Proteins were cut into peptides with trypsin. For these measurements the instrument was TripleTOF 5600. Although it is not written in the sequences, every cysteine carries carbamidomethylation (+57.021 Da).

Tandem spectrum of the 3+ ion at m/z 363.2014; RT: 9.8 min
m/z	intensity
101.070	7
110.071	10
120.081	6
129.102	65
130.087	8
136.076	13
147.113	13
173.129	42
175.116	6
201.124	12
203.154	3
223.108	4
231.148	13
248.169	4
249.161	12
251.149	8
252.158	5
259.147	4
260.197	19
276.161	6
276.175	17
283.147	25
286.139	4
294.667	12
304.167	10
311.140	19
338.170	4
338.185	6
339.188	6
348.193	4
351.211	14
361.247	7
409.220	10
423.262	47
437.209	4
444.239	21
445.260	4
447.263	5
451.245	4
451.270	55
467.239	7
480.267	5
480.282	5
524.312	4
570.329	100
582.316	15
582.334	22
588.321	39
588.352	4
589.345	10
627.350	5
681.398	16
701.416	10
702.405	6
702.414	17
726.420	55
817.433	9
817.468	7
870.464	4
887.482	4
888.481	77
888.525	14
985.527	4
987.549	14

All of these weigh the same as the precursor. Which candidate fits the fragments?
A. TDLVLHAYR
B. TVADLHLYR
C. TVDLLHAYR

B fits best. b and y ions that find a matching peak: 3 for A, 10 for B and 6 for C.

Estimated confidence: 0.99
Ion assignments: 175.116 y1 +R; 338.185 y2 +Y; 451.270 y3 +L; 588.321 y4 +H; 294.667 y4²⁺; 701.416 y5 +L; 351.211 y5²⁺; 887.482 y7 +AD; 444.239 y7²⁺; 201.124 b2 +TV; 870.464 y7-NH3; 173.129 a2; 286.139 int. VAD; 110.071 immonium H; 136.076 immonium Y